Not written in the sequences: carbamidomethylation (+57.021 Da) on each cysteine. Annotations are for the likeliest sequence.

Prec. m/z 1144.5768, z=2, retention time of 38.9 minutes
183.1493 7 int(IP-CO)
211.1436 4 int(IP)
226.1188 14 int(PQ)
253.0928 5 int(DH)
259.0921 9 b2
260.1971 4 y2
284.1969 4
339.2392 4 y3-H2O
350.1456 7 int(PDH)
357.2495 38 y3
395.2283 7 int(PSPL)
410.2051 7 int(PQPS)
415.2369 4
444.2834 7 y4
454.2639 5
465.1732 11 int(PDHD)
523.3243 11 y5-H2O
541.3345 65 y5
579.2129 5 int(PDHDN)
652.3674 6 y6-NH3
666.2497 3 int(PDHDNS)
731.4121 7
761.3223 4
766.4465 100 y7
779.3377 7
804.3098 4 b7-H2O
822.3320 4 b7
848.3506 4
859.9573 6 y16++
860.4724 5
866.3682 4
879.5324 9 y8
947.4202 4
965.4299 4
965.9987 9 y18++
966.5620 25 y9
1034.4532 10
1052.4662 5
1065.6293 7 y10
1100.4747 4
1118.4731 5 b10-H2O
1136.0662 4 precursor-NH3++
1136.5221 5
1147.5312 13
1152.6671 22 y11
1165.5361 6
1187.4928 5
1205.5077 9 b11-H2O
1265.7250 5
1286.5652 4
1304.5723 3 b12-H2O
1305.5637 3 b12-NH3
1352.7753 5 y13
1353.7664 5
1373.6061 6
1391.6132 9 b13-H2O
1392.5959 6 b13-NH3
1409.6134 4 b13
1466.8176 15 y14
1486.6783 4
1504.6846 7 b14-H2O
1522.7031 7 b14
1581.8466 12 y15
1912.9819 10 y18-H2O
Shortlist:
1. EEVPDHDNSLSVSIPQPSPLK, 0.99
PTMs: none; Chemical formula: C99H158N26O36; Precursor error: +2.6 ppm; Matched intensity: 80%; Source protein: Aggrecan core protein (Acan, Q61282); Taxon: Mus musculus; Measured neutral mass: 2287.139 Da

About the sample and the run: The biological source of the sample is Mus musculus. Conditions of this sample: strain: C57BL/6; material: knee joint cartilage; health: osteoarthritis (anterior cruciate ligament transection). The digestion used trypsin. Acquisition instrument: Q Exactive HF.